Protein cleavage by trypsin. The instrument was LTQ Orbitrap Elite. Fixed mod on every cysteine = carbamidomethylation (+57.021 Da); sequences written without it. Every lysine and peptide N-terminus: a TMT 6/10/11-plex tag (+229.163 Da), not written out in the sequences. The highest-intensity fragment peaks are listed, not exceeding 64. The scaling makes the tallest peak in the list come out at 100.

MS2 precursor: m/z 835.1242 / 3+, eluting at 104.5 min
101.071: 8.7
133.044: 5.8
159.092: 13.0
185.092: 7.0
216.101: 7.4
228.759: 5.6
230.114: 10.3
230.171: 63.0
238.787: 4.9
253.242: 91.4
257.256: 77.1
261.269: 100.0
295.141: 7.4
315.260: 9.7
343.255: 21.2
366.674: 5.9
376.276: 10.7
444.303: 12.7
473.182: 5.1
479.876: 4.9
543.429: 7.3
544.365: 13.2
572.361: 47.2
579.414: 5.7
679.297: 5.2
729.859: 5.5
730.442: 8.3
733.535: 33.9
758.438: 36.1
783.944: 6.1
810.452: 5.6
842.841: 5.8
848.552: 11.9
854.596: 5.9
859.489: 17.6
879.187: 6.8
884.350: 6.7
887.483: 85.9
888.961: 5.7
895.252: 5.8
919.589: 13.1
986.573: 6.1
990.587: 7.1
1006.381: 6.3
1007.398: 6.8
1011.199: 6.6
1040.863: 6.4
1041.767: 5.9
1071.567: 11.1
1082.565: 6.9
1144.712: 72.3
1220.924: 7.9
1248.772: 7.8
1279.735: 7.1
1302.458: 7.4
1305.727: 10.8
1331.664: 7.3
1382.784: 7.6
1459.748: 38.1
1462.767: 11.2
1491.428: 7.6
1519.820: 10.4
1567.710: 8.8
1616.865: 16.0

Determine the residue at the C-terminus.
That is lysine (K).

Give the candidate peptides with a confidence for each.
1. ITQWEPSQCPQADKK: almost certain

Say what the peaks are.
immonium Q	101.071
immonium C(cam)	133.044
immonium W	159.092
intact tag	230.171
a1	315.260
b1	343.255
y1	376.276
b2	444.303
int(PSQC)	473.182
a3	544.365
b3	572.361
a4	730.442
y2	733.535
b4	758.438
y3	848.552
a5	859.489
b5	887.483
y4	919.589
b7	1071.567
y6	1144.712
y9	1519.820
y10	1616.865

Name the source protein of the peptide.
Protein kinase domain-containing protein (MGAL_10B041998, A0A8B6DPF9), residues 460 to 474.

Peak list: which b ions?
b1, b2, b3, b4, b5 and b7.

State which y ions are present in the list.
y1, y2, y3, y4, y6, y9 and y10.